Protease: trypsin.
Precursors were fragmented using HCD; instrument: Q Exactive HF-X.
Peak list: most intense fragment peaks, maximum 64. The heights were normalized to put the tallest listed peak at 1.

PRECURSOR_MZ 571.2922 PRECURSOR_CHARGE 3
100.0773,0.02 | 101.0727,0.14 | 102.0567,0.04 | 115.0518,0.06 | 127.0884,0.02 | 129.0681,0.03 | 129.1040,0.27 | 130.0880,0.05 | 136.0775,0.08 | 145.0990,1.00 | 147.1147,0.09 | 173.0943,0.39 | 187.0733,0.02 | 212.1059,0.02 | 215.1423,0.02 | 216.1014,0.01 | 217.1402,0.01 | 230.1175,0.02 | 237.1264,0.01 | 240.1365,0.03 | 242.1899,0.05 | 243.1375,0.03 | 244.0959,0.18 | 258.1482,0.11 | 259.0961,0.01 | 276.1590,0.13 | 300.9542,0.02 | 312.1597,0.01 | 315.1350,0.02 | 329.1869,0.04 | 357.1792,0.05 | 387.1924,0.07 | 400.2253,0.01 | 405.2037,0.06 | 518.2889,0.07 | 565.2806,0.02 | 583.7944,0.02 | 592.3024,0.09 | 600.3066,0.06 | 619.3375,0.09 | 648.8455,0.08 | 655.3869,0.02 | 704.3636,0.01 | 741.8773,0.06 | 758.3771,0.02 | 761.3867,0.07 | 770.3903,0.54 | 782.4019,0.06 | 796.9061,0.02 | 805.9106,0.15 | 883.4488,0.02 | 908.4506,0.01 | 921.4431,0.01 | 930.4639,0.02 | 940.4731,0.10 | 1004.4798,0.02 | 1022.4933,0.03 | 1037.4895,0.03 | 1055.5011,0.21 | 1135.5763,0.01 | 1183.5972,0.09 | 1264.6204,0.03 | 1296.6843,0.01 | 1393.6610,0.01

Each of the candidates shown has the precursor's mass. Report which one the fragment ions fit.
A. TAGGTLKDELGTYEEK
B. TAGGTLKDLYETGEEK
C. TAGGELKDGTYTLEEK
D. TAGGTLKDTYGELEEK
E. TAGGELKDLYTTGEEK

Answer: C
Matched fragment ions of the b and y series: 8 for A, 8 for B, 20 for C, 9 for D and 15 for E.

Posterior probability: 0.99
Assigned peaks: 101.0727 [int AG-CO]; 102.0567 [E immonium]; 115.0518 [int GG]; 129.0681 [int AG]; 129.1040 [y1-H2O]; 130.0880 [y1-NH3]; 136.0775 [Y immonium]; 145.0990 [a2]; 147.1147 [y1]; 173.0943 [b2]; 187.0733 [int GE]; 212.1059 [b3-H2O]; 215.1423 [int TL]; 230.1175 [b3]; 242.1899 [int LK]; 243.1375 [int EL]; 244.0959 [int GGE]; 258.1482 [y2-H2O]; 259.0961 [int EE]; 276.1590 [y2]; 315.1350 [int AGGE]; 329.1869 [b7(2+)]; 357.1792 [int GGEL]; 387.1924 [y3-H2O]; 405.2037 [y3]; 518.2889 [y4]; 583.7944 [y10-NH3(2+)]; 592.3024 [y10(2+)]; 619.3375 [y5]; 648.8455 [y11(2+)]; 704.3636 [y12-H2O(2+)]; 741.8773 [y13(2+)]; 761.3867 [y14-H2O(2+)]; 770.3903 [y14(2+)]; 782.4019 [y6]; 796.9061 [y15-H2O(2+)]; 805.9106 [y15(2+)]; 883.4488 [y7]; 930.4639 [b10]; 940.4731 [y8]; 1037.4895 [y9-H2O]; 1055.5011 [y9]; 1183.5972 [y10]; 1296.6843 [y11]